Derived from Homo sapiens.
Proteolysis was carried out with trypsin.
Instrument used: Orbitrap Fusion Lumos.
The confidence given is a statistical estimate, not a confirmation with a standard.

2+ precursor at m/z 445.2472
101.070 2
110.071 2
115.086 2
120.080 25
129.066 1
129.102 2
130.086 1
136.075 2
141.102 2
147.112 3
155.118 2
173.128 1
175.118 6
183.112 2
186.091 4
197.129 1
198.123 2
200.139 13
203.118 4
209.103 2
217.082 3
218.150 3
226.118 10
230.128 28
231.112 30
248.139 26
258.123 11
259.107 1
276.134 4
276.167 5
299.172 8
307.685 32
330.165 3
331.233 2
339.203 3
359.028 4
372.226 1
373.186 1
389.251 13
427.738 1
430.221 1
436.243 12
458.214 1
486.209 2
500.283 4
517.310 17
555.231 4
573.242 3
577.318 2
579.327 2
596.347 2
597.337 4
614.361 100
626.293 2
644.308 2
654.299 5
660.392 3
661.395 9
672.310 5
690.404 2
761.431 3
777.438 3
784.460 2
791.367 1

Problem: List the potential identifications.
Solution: QFPQLTR, 99%

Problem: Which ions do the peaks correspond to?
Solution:
175.118	y1
276.167	y2
389.251	y3
517.310	y4
614.361	y5
307.685	y5²⁺
761.431	y6
276.134	b2
373.186	b3
372.226	y3-NH3
500.283	y4-NH3
596.347	y5-H2O
597.337	y5-NH3
299.172	y5-NH3²⁺
258.123	b2-H2O
259.107	b2-NH3
101.070	a1
248.139	a2
436.243	prec-H2O²⁺
198.123	int(PQ-CO)
226.118	int(PQ)
339.203	int(PQL)
120.080	immonium F